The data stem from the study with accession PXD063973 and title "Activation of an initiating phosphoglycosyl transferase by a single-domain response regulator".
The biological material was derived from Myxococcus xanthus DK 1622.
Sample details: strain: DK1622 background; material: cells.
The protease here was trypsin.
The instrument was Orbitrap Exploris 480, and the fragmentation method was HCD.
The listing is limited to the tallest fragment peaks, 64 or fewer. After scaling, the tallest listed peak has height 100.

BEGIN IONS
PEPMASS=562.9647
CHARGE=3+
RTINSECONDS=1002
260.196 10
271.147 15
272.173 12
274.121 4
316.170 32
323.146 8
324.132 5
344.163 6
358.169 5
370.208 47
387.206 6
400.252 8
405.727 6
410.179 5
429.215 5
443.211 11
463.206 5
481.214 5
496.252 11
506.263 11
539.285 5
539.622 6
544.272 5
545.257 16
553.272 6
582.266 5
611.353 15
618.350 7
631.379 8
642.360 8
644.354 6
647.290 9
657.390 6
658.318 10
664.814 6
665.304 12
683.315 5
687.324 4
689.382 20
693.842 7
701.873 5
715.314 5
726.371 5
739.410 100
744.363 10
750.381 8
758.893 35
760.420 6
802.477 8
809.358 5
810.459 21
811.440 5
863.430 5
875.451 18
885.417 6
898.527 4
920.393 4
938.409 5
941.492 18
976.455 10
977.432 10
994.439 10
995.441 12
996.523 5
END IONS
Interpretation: AVNDKYGHLAGDSVLK, 0.99
Chemical formula: C74H119N21O24
Theoretical neutral mass: 1685.8737 Da
Precursor error: -0.8 ppm
Share of listed intensity explained: 20%
Cleavages seen: 9 of 15
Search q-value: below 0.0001
Organism: Myxococcus xanthus
Fragment matches:
y14(2+) 758.893
y7 689.382
y14(3+) 506.263
b8(2+) 443.211
y2 260.196
y14-NH3(2+) 750.381
y8 802.477
y6 618.350
y15(3+) 13C 539.622
b8 885.417
y12(2+) 644.354
b13(2+) 664.814
y13(2+) 701.873
y15(3+) 539.285